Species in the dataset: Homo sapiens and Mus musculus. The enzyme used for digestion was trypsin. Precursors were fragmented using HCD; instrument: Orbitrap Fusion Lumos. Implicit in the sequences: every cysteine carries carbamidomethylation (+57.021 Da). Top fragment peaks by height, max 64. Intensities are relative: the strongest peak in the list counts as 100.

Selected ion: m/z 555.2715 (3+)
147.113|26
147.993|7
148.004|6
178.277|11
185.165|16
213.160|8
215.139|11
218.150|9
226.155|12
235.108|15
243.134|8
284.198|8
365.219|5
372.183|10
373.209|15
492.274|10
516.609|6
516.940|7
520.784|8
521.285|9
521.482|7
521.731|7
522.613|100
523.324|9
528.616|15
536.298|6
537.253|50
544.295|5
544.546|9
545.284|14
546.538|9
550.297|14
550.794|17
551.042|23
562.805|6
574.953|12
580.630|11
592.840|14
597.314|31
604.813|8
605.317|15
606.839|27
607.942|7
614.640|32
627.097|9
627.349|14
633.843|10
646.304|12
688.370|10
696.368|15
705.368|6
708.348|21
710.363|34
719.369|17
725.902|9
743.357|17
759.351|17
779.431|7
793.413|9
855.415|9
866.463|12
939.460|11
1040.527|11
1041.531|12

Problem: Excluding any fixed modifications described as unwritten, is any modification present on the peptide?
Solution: Yes, the peptide has phosphorylation on S10.

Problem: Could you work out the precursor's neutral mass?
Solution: It comes to 1662.793 Da, via (m/z − 1.00728) × 3.

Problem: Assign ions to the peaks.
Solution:
147.113 → y1 +K
373.209 → y3 +PE
545.284 → b5
708.348 → b6 +Y
855.415 → b7 +F
562.805 → b9^2 +IR
646.304 → b10^2 +S[+79.9663]
759.351 → b12^2 +PE
705.368 → y12-98^2
597.314 → b10-98^2
710.363 → b12-98^2
522.613 → p-98^3

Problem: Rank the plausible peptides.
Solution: RPSFGYFIRS[+79.9663]PEK
Match confidence: 0.99

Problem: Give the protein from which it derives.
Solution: Centrosomal protein of 192 kDa (CEP192, Q8TEP8, Homo sapiens), residues 603 to 615.

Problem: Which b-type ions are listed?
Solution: b5, b6, b7, b9, b10 and b12.

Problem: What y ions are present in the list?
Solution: y1 and y3.